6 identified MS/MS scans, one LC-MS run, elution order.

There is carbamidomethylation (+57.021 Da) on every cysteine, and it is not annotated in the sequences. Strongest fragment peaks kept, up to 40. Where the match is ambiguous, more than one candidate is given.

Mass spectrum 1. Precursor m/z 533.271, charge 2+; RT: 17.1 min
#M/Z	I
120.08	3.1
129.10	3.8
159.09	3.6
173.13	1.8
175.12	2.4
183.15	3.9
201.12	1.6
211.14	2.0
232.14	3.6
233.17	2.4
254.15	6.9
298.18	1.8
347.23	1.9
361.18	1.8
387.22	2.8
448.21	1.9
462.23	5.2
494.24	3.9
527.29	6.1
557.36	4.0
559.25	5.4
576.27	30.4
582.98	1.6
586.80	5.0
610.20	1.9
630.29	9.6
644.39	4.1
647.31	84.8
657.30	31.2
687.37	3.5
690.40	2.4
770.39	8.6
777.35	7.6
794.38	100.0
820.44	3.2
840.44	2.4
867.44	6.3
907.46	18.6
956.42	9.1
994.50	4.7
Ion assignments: F immonium = 120.08 | internal-SL-CO = 173.13 | y1 = 175.12 | internal-SL = 201.12 | y2 = 232.14 | b3-H2O = 254.15 | y3 = 361.18 | y4 = 462.23 | y5-NH3 = 559.25 | y5 = 576.27 | y6-NH3 = 630.29 | y6 = 647.31 | y7-NH3 = 777.35 | y7 = 794.38 | y8 = 907.46 | y9 = 994.50
Peptide call: ASLFANTEGR
How sure: 99%
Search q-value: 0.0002
Observed mass: 1064.527 Da

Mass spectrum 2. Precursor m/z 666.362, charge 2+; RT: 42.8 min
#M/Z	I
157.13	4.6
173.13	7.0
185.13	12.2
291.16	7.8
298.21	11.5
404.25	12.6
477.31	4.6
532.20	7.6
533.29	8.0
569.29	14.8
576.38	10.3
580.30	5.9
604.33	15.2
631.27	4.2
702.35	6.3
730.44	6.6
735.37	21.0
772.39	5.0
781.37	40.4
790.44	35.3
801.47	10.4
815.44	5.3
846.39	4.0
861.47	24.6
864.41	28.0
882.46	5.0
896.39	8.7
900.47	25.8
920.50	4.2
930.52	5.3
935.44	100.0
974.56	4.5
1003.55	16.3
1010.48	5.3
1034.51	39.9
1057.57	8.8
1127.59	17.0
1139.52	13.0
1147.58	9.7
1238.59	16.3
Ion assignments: a2 = 157.13 | b2 = 185.13 | y3 = 291.16 | b3 = 298.21 | y4 = 404.25 | y5 = 533.29 | y6 = 604.33 | y7 = 735.37 | y8-H2O = 846.39 | y8 = 864.41 | y9 = 935.44 | y10 = 1034.51
Peptide call: LALVAEMAEIGSK
How sure: 99%
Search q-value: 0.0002
Observed mass: 1330.709 Da

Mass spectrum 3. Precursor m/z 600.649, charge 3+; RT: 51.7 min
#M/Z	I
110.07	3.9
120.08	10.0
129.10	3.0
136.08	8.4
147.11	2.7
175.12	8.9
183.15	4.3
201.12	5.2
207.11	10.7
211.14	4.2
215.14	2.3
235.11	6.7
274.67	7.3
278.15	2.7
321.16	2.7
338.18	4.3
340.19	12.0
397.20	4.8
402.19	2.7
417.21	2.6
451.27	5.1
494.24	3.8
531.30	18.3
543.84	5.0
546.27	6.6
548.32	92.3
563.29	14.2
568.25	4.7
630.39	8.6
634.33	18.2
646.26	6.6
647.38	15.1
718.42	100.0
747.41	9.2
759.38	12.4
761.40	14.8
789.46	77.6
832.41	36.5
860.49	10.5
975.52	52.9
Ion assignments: F immonium = 120.08 | Y immonium = 136.08 | y1 = 175.12 | internal-PL-CO = 183.15 | a2 = 207.11 | internal-PL = 211.14 | b2 = 235.11 | y4++ = 274.67 | y2-NH3 = 321.16 | y2 = 338.18 | y3 = 451.27 | y4-NH3 = 531.30 | y4 = 548.32 | y5 = 647.38 | y6 = 718.42 | y7 = 789.46
Peptide call: AYLDSFSNLAAVPLYR
How sure: 99%
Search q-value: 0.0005
Observed mass: 1798.925 Da

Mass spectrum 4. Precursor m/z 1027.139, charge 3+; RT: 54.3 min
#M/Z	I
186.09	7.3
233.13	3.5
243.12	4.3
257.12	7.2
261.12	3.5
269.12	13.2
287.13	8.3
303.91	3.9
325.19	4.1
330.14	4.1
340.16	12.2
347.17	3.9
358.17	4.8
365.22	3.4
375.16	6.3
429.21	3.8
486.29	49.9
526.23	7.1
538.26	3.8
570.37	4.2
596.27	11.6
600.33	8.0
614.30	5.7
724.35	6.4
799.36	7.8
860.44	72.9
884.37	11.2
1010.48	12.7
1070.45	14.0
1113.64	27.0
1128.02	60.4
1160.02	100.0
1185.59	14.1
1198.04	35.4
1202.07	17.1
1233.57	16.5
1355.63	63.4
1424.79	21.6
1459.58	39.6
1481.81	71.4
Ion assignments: b2 = 186.09 | internal-M(+15.99)L-CO = 233.13 | internal-AGQ = 257.12 | internal-M(+15.99)L = 261.12 | b3-H2O = 269.12 | b3 = 287.13 | internal-NPL = 325.19 | b4-H2O = 340.16 | internal-QAF = 347.17 | b4 = 358.17 | internal-PYN = 375.16 | y4 = 486.29 | b6-NH3 = 526.23 | b7-H2O = 596.27 | y5 = 600.33 | b7 = 614.30 | y7 = 860.44 | y18-CH4SO++ = 1128.02 | y18++ = 1160.02 | y19++ = 1233.57
Peptide call: ANTAGQAFPQCVFDHWEM(+15.99)LPYNPLEK
How sure: 90%
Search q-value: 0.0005
Observed mass: 3078.395 Da

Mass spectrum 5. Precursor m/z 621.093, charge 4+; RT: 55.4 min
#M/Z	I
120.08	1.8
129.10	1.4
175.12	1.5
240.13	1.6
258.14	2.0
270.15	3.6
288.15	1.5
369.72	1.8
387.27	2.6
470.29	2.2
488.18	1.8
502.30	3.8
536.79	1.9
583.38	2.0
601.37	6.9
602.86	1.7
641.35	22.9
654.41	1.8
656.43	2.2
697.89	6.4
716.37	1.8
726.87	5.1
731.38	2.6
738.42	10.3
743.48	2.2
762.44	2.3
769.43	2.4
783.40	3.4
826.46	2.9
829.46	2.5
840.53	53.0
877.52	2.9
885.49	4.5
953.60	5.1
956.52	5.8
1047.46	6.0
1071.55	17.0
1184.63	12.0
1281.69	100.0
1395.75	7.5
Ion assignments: F immonium = 120.08 | y1 = 175.12 | y6++ = 369.72 | y3 = 387.27 | internal-IVEK = 470.29 | y4 = 502.30 | y5 = 601.37 | y11++ = 641.35 | y12++ = 697.89 | b7 = 731.38 | y6 = 738.42 | y14++ = 826.46 | y7 = 885.49 | y8 = 956.52 | y9 = 1071.55 | y10 = 1184.63 | y11 = 1281.69
Peptide call: LGDNFAIVEKLPIDAFHVDLVR
How sure: 99%
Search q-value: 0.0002
Observed mass: 2480.343 Da

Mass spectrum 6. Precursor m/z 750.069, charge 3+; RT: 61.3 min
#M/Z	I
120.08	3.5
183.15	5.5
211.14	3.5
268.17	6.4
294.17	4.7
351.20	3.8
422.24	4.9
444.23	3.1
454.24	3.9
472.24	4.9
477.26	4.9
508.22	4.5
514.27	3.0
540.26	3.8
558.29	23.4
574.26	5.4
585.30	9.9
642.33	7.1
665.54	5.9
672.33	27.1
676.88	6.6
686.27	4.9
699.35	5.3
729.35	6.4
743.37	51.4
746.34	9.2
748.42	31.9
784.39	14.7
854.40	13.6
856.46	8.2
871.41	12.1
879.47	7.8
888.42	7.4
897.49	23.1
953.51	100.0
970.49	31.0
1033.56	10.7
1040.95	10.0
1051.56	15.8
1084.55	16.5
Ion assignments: F immonium = 120.08 | internal-PI-CO = 183.15 | internal-PI = 211.14 | internal-LPG = 268.17 | y3 = 351.20 | y4 = 422.24 | y9++ = 477.26 | b6 = 574.26 | y5 = 585.30 | y6 = 672.33 | y7 = 743.37 | b8 = 784.39 | y8 = 856.46 | b9-H2O = 879.47 | b9 = 897.49 | y9 = 953.51 | b11-H2O = 1033.56 | b11 = 1051.56 | y10 = 1084.55
Peptide call: AAGITCPILPGIMPIASYAGFK
How sure: 99%
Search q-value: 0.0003
Observed mass: 2247.185 Da

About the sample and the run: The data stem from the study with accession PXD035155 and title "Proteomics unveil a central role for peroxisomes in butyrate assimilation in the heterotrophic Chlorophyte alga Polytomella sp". Source species: Polytomella sp. SAG 198.80. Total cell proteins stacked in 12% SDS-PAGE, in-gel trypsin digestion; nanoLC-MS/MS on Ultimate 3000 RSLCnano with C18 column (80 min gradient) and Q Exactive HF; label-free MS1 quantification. Recorded for this sample: strain: SAG 198.80; material: cells; medium: HAP medium with acetate (1 gC/L); time: exponential growth phase. Proteolytic enzyme: trypsin. The mass spectrometer was Q Exactive HF.